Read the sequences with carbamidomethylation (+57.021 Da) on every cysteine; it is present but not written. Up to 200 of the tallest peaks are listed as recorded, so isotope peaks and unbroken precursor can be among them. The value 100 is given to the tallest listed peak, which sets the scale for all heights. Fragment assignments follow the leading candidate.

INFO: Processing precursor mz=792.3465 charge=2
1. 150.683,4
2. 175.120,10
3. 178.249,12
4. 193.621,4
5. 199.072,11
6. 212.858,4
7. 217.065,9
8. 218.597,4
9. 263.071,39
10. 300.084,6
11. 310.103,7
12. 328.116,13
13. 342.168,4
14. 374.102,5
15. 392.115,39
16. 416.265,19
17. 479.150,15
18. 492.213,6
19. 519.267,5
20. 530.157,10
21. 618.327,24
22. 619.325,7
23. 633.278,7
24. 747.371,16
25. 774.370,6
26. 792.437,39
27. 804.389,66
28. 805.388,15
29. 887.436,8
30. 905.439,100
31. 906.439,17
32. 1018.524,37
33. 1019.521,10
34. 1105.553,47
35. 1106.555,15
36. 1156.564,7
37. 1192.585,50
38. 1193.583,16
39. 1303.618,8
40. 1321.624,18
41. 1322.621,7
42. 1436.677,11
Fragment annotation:
175.12 y1
199.07 b2-CH4SO
263.07 b2
328.12 b3-CH4SO
374.10 b3-H2O
392.12 b3
416.27 y3
479.15 b4
618.33 y5
619.33 y5 isotope
747.37 y6
804.39 y7
805.39 y7 isotope
887.44 y8-H2O
905.44 y8
906.44 y8 isotope
1018.52 y9
1019.52 y9 isotope
1105.55 y10
1106.56 y10 isotope
1192.59 y11
1193.58 y11 isotope
1303.62 y12-H2O
1321.62 y12
1322.62 y12 isotope
1436.68 y13
Best hit: M[Oxidation]DESSLTGESDQIR - 99%
Modifications: oxidation on M1
Mass error: +0.2 ppm
Cleavages seen: 11 of 13
Protein's organism: Caenorhabditis elegans

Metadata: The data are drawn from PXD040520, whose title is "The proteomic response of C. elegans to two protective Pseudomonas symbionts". The sample analysed here came from Caenorhabditis elegans. The sample: material: whole body; genotype: wild type; treatment: Pseudomonas lurida MYb11; time: 12 h post L4 (young adult); medium: peptone-free medium plates. Proteins were subjected to digestion with trypsin. Instrument: Orbitrap Fusion Lumos (fragmentation by HCD).